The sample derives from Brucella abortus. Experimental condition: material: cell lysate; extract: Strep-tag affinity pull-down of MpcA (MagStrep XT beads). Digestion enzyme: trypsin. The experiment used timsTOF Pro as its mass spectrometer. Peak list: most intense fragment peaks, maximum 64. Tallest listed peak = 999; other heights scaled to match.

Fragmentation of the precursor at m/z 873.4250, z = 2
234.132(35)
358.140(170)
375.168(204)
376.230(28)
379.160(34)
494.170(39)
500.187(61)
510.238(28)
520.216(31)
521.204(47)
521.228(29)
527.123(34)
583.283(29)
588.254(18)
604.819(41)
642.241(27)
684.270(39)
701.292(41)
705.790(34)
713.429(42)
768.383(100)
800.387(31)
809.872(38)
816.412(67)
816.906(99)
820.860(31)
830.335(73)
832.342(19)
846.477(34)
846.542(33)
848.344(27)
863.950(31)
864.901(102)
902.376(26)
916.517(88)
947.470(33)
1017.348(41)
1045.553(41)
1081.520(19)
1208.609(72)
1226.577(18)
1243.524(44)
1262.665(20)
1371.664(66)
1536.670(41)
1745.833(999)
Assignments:
916.52 y8
1045.55 y9 +E
1208.61 y10 +Y
604.82 y10^2
1371.66 y11 +Y
816.41 y13^2 +PY
375.17 b3 +NPY
701.29 b5 +YY
830.34 b6 +E
1243.52 b10
713.43 y6-NH3
358.14 b3-NH3
520.22 b4-H2O
521.20 b4-NH3
684.27 b5-NH3
864.90 p-NH3^2
1745.83 p
Match: NPYYYEADQVKIDK (90%)
Mods: none; Precursor mass error: +2.7 ppm; Explained intensity: 68%; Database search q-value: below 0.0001; Protein's organism: Brucella abortus; Neutral mass: 1744.835 Da; Order taken from the database: P2-Y3, A7-V10, K11-K14